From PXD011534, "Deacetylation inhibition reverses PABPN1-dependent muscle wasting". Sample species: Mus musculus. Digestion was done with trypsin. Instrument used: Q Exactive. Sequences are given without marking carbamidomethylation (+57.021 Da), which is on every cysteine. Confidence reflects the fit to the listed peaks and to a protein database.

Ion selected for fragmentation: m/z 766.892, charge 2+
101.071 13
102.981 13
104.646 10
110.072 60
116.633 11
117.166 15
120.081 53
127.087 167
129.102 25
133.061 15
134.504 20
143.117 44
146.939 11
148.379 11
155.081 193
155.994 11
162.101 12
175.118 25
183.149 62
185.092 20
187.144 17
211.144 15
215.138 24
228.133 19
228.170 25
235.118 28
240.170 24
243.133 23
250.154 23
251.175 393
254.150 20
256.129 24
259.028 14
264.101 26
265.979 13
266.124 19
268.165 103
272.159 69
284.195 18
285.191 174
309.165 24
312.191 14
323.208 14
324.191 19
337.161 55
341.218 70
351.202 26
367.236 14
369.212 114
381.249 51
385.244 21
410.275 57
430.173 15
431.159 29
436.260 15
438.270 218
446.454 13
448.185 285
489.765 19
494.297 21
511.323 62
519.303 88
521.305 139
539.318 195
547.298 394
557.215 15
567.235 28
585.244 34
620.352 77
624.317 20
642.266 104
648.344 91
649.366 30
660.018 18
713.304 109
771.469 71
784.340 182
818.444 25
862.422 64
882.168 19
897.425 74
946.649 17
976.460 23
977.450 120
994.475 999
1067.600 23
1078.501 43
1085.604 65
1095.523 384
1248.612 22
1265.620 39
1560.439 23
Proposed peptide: GPLK(ac)TPIAAGHPSMN 99%
Modified residues: acetylation on K4
Intensity explained: 74%
Protein: Isocitrate dehydrogenase [NAD] subunit alpha, mitochondrial (Idh3a, Q9D6R2)
Protein's organism: Mus musculus
Neutral mass: 1531.769 Da
Peak annotations: imm(H) = 110.072, a2 = 127.087, y1 = 133.061, imm(K(ac)) = 143.117, b2 = 155.081, int. PL-CO = 183.149, int. PS = 185.092, int. PL = 211.144, int. HP = 235.118, a3 = 240.170, b3-H2O = 250.154, int. K(ac)T-H2O = 254.150, y2 = 264.101, int. AGH = 266.124, b3 = 268.165, int. K(ac)T = 272.159, int. LK(ac) = 284.195, int. TPI = 312.191, int. AAGH = 337.161, int. K(ac)TP-H2O = 351.202, int. LK(ac)T-H2O = 367.236, int. K(ac)TP = 369.212, int. PLK(ac) = 381.249, int. LK(ac)T = 385.244, a4 = 410.275, y4-H2O = 430.173, y4-NH3 = 431.159, b4 = 438.270, y4 = 448.185, a5 = 511.323, b5-H2O = 521.305, b5 = 539.318, int. PIAAGH = 547.298, y5-H2O = 567.235, y5 = 585.244, y12-H2O 2+ = 624.317, y6 = 642.266, y7 = 713.304, y8 = 784.340, y9 = 897.425, y10-H2O = 976.460, y10-NH3 = 977.450, y10 = 994.475, b11-H2O = 1067.600, y11-NH3 = 1078.501, b11 = 1085.604, y11 = 1095.523, y12-NH3 = 1248.612, y12 = 1265.620